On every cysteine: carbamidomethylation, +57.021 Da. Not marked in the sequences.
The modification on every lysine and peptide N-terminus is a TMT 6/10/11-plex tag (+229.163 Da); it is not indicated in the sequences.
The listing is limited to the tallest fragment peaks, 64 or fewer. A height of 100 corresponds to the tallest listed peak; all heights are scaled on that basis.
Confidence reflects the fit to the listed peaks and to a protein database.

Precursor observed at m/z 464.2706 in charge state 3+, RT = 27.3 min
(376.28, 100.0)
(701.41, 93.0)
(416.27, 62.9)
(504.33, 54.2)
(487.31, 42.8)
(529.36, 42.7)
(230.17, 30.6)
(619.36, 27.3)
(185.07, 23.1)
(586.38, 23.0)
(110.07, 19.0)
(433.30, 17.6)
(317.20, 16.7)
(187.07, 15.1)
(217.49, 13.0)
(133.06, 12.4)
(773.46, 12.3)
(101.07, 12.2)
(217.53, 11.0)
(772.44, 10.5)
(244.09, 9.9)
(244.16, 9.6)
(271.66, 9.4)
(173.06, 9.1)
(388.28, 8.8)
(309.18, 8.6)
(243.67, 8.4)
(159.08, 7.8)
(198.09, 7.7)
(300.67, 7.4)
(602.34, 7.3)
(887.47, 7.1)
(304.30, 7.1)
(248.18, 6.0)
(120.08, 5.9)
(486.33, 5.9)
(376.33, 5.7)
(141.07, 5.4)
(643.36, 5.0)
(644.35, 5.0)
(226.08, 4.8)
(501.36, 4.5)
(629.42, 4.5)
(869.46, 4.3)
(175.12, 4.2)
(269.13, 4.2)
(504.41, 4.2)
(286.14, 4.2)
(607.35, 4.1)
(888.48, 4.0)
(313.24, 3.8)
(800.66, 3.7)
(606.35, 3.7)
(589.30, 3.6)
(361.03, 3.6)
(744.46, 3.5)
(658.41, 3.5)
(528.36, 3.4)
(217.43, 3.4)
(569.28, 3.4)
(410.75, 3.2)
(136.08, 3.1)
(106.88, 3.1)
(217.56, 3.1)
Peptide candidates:
1. SVLGDADQK (prob. 0.99)
Mods: only the fixed ones
Precursor mass error: +2.2 ppm
Cleavages seen: 8 of 8
Protein: Alanine--tRNA ligase, cytoplasmic (Aars1, P50475)
Position in protein: 617-625
Species: Rattus norvegicus
Precursor neutral mass: 1389.790 Da
Order not fixed by the main ion series: none
Marked peaks: y1 (376.28); y2 (504.33); y3 (619.36); b1 (317.20); b2 (416.27); b3 (529.36); b4 (586.38); b5 (701.41); b6 (772.44); b7 (887.47); y2-18 (486.33); y2-17 (487.31); y2-17^2+ (244.16); y3-17 (602.34); b7-18 (869.46); a2 (388.28); a3 (501.36); int(DA-28) (159.08); int(GD) (173.06); int(DA) (187.07); int(DQ) (244.09); int(LGD) (286.14); imm Q (101.07); intact tag (230.17)

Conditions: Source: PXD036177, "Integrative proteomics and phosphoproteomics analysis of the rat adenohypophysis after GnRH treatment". Material from Rattus norvegicus was analysed. Sample details: material: adenohypophysis; multiplexed conditions: negative control and GnRH (gonadorelin) treated. The enzyme used for digestion was trypsin. Tandem mass spectra were obtained on Q Exactive HF by means of HCD fragmentation.